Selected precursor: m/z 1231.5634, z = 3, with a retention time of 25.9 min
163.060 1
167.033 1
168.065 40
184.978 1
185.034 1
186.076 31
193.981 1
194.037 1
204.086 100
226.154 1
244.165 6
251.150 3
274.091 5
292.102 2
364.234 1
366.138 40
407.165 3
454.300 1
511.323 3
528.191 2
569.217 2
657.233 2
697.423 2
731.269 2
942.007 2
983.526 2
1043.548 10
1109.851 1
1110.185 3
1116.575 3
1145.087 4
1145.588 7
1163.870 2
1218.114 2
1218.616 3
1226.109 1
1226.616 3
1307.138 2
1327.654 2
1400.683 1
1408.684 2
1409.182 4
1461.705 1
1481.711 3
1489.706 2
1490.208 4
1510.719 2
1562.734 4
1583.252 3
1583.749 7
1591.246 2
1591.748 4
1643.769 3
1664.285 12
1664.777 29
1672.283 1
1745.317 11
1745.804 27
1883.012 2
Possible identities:
1. LHINHNNLTESVGPLPK carrying about 1810 Da of N-glycan of unsettled composition [strong, 90%]
Measured neutral mass: 3691.668 Da
Peak labels: 204.086 [ox HexNAc], 168.065 [ox HexNAc-2H2O], 366.138 [ox HexHexNAc], 186.076 [ox HexNAc-H2O], 1043.548 [Y1²⁺], 1145.588 [Y2²⁺+i], 244.165 [y2], 1145.087 [Y2²⁺], 1116.575 [Y1+Fuc²⁺], 511.323 [y5], 1218.616 [Y2+Fuc²⁺+i], 251.150 [b2], 1226.616 [Y3²⁺+i], 528.191 [ox Hex2HexNAc], 1218.114 [Y2+Fuc²⁺], 1307.138 [Y4²⁺], 942.007 [Y0²⁺], 1883.012 [Y0], 697.423 [y7], 364.234 [b3], 226.154 [y2-H2O], 1226.109 [Y3²⁺], 454.300 [y4]

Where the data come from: Peptides were produced with trypsin as the protease. Fragmentation technique: HCD.